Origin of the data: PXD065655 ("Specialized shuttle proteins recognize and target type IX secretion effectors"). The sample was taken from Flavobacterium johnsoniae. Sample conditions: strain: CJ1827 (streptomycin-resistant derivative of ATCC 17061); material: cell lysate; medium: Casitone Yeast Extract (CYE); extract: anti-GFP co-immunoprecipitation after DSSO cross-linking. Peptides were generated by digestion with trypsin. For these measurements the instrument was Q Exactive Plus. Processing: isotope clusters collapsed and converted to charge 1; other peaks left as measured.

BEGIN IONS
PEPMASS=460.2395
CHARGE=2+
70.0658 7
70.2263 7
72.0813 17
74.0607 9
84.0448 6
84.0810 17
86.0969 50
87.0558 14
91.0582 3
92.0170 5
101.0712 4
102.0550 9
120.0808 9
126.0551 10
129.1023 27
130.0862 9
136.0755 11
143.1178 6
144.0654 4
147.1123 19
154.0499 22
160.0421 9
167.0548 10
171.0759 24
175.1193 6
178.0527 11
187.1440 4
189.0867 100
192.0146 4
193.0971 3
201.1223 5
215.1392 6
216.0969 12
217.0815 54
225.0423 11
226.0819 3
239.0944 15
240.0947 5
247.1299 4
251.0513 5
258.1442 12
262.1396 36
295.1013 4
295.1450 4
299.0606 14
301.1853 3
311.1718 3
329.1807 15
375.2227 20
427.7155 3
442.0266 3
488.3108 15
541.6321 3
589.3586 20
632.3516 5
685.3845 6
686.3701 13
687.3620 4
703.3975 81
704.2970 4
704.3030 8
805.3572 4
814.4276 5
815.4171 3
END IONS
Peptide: SENTLLDK
Confidence: 0.99
Modifications: none
Theoretical neutral mass: 918.4658 Da
Precursor mass error: -1.5 ppm
Explained intensity: 65%
Cleavages seen: 6 of 7
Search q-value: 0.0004
Protein match: Carboxyl-terminal processing protease (SAMN05444388_108149, A0A1M5RHQ0)
Residues: 485-492
Species: Flavobacterium johnsoniae
Neutral mass: 918.464 Da
Stretches of unproven order: S1-E2
Labelled peaks:
  74.0607 T immonium
  84.0448 E-H2O immonium
  84.0810 K-NH3 immonium
  86.0969 L/I immonium
  87.0558 N immonium
  102.0550 E immonium
  129.1023 y1-H2O
  130.0862 y1-NH3
  147.1123 y1
  187.1440 int(TL-CO)
  189.0867 a2
  215.1392 int(TL)
  216.0969 int(NT)
  217.0815 b2
  262.1396 y2
  311.1718 int(NTL-H2O)
  329.1807 int(NTL)
  375.2227 y3
  488.3108 y4
  589.3586 y5
  685.3845 y6-H2O
  686.3701 y6-NH3
  703.3975 y6
  814.4276 y7-H2O
  815.4171 y7-NH3